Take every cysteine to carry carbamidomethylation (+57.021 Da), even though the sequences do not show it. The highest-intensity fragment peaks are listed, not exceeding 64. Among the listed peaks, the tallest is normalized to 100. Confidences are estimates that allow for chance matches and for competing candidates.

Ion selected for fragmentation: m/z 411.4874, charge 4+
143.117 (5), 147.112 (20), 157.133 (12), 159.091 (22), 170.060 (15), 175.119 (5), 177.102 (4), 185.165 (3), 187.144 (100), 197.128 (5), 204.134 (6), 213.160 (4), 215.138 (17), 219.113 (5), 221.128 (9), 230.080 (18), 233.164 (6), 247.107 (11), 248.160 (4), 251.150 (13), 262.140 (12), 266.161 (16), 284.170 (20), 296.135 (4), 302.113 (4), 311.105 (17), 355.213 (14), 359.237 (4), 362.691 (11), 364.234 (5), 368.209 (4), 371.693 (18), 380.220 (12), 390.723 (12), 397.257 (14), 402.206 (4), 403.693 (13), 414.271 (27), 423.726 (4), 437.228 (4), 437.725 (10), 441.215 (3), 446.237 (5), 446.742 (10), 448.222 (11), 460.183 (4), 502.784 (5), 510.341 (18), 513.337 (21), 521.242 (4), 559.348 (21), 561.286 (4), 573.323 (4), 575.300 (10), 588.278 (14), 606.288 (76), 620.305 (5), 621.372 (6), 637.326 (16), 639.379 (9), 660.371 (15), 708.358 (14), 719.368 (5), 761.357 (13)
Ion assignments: y1 = 147.112, y2-H2O = 266.161, y2 = 284.170, b3 = 296.135, y3 = 397.257, b8-H2O^2 = 437.228, b8-NH3^2 = 437.725, b8^2 = 446.237, b9^2 = 502.784, y4 = 510.341, y5-H2O = 621.372, y5 = 639.379
Leading candidate: ASHKPEIQIELLHK (0.90)
Mods: none
Formula: C74H123N21O21
Precursor error: +0.2 ppm
Cleavages seen: 7 of 13
Protein: SohB protein, peptidase U7 family (sohB, Q6ML34)
Taxon: Bdellovibrio bacteriovorus
Order not fixed by the main ion series: A1-H3, K4-Q8

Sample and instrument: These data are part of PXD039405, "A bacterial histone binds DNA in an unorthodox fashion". Conditions of this sample: organism: Bdellovibrio bacteriovorus; material: cells; extract: whole cell extract; method: Q Exactive, HCD, 120 min gradient. Digestion protease: trypsin. The peptide ions were fragmented by HCD.